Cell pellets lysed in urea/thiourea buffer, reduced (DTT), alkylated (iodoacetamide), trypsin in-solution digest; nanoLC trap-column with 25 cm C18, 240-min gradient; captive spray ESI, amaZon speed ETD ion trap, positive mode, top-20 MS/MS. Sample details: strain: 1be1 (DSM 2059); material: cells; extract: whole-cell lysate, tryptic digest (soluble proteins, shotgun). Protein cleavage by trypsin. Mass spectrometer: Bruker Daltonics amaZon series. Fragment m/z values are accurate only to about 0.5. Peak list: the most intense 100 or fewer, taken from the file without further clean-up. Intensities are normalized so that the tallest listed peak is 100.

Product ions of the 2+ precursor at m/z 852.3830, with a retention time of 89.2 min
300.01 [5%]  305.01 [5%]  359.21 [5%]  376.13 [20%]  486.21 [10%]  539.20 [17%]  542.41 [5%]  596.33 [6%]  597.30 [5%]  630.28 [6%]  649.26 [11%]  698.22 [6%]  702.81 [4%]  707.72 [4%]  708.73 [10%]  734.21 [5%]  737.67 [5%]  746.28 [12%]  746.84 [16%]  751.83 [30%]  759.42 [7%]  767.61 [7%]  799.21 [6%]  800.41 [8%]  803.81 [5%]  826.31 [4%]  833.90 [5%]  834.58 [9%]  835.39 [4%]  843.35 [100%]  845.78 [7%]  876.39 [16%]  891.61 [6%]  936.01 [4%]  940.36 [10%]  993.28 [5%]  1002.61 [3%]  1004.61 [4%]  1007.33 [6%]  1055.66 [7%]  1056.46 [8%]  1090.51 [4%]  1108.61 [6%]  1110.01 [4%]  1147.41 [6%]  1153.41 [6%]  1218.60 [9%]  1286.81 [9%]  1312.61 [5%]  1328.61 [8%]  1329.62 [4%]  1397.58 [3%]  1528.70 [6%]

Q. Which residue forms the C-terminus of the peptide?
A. Arginine (R)

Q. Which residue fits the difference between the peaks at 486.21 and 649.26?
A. Peak-to-peak difference 163.05; matches tyrosine (Y), residue mass 163.06.

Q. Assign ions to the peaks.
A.
ion	m/z
b3	300.01
y3-NH3	359.21
y3	376.13
b4	486.21
y4	539.20
y5	596.33
b5	649.26
y11(2+)	702.81
b6-H2O	746.28
y7	826.31
precursor-H2O(2+)	843.35
y8	940.36
b8	1007.33
b9-H2O	1090.51
b10-H2O	1147.41
y10	1218.60
b11	1328.61
b11 isotope	1329.62
b12-H2O	1397.58

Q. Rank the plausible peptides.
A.
  VLSWYDNETGYSNR (0.99)

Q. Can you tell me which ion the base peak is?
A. The identity of the m/z 843.35 peak is precursor-H2O(2+): the whole peptide after loss of water.

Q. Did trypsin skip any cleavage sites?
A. No site was missed.